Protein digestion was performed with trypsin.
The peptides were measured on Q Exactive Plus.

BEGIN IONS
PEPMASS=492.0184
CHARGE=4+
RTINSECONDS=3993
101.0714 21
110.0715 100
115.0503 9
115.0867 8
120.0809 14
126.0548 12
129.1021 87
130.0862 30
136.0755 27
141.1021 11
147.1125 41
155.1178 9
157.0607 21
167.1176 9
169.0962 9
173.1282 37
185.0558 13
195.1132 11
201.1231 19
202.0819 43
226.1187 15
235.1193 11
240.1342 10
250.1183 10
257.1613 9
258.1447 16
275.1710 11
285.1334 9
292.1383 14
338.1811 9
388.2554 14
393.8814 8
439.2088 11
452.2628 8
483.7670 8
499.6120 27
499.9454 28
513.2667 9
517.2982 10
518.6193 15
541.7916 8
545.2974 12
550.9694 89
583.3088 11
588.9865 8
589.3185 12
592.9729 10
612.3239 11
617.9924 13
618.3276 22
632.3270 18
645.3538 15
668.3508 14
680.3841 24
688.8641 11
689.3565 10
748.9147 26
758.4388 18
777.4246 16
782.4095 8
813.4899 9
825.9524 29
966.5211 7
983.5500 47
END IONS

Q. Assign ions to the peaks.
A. {"147.1125": "y(1)+", "275.1710": "y(2)+", "388.2554": "y(3)+", "517.2982": "y(4)+", "645.3538": "y(5)+", "758.4388": "y(6)+", "983.5500": "y(8)+", "680.3841": "y(11)++", "748.9147": "y(12)++", "499.6120": "y(12)+++", "777.4246": "y(13)++", "518.6193": "y(13)+++", "825.9524": "y(14)++", "550.9694": "y(14)+++", "588.9865": "y(15)+++", "617.9924": "y(16)+++", "201.1231": "b(2)+", "129.1021": "y(1)-H2O+", "130.0862": "y(1)-NH3+", "257.1613": "y(2)-H2O+", "258.1447": "y(2)-NH3+", "966.5211": "y(8)-NH3+", "483.7670": "y(8)-NH3++", "173.1282": "a(2)+", "202.0819": "int. SN", "226.1187": "int. PQ", "285.1334": "int. HF", "292.1383": "int. PGH", "439.2088": "int. PGHF", "668.3508": "int. PGHFTK", "101.0714": "imm. Q", "110.0715": "imm. H", "120.0809": "imm. F", "499.9454": "y(12)+++ iso1", "589.3185": "y(15)+++ iso1", "618.3276": "y(16)+++ iso1"}

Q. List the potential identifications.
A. LSNPGHFTKPQLQELQK (high, 99%)

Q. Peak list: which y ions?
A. y1, y2, y3, y4, y5, y6, y8, y11, y12, y13, y14, y15 and y16.

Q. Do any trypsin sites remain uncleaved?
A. No missed cleavages.